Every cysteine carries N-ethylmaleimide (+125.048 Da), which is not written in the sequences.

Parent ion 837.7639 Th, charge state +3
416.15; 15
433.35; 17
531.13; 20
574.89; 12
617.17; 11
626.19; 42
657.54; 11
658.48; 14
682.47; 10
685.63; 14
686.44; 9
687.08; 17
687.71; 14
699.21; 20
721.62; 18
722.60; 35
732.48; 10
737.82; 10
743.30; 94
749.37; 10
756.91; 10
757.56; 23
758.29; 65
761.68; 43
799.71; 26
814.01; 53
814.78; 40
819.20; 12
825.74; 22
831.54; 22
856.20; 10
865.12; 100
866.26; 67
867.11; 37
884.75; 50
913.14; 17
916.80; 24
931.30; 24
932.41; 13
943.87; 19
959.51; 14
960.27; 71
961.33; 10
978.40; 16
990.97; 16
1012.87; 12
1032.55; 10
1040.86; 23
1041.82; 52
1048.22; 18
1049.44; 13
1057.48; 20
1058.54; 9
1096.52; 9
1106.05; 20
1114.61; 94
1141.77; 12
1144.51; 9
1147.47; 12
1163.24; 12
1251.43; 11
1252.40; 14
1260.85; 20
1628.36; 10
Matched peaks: y3+ +QIR (416.15) | y4+ +D (531.13) | y6+ +PD (743.30) | y7+ +I (856.20) | y10+ +GSG (1057.48) | y11+ +G (1114.61) | y12+ +H (1251.43) | y12++ (626.19) | y14++ +VL (732.48) | y18++ (943.87) | y19++ +H (1012.87) | y22+++ +AMG (761.68) | b11+ (1147.47) | b18++ (884.75) | b20++ +PD (990.97) | y11-H2O+ (1096.52) | y10+ M+1 (1058.54)
ID: VEAMGHNVPIVLHGGSGIPDDQIR (confident)
Modified residues: none
Calculated mass: 2510.2700 Da
Intensity explained: 31%
Cleavages seen: 12 of 23
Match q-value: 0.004
Precursor neutral mass: 2510.270 Da
Peptide ends: one end was not made by the enzyme
Stretches of unproven order: V1-E2, A3-G5, N7-I10, G15-G17, P19-D20, Q22-R24

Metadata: The sample was digested using trypsin. The instrument was Orbitrap Fusion Lumos, and the fragmentation method was CID. Fragments were measured at unit resolution, so match them within 0.5 m/z.